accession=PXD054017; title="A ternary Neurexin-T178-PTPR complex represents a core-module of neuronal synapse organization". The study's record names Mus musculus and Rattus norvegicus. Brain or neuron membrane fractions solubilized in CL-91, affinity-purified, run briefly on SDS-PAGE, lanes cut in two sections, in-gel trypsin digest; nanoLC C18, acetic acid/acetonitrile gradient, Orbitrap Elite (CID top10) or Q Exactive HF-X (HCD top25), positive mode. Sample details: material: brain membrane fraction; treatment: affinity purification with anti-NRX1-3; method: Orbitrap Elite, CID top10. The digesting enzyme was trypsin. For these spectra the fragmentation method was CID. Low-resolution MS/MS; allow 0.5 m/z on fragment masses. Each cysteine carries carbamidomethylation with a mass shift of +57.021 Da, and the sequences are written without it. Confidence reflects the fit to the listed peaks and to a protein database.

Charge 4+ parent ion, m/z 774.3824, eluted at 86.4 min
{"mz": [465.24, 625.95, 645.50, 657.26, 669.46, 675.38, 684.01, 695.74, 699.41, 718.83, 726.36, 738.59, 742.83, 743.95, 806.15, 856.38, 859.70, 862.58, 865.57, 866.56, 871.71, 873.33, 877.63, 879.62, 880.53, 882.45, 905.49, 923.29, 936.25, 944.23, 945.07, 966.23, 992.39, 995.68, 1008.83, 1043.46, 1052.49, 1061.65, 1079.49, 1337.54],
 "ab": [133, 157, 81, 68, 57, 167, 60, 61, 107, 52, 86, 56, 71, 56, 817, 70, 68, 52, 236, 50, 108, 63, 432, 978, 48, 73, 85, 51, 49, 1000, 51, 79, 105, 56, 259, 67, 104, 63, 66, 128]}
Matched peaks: {"y7+": 882.45, "y8+ +L": 995.68, "y11++ +AAI": 625.95, "y12++ +F": 699.41, "y14++ +VN": 806.15, "y15++ +F": 879.62, "y16++ +E": 944.23, "y17++ +E": 1008.83, "y18++ +S": 1052.49, "y23+++": 877.63, "b4+": 465.24, "b6+ +PI": 675.38, "b8+ +DD": 905.49, "b9+ +S": 992.39, "b10+ +S": 1079.49, "b12+ +EE": 1337.54, "b13++ +F": 742.83, "y7-NH3+": 865.57, "b6-H2O+": 657.26, "y7-NH3+ isotope": 866.56}
Top candidate: YTAEPIDDSSEEFVNFAAILEQILSHR
Posterior probability: 0.90
Competing matches: none in contention
Modified residues: none
Molecular formula: C138H208N34O47
Theoretical neutral mass: 3093.4931 Da
Share of listed intensity explained: 80%
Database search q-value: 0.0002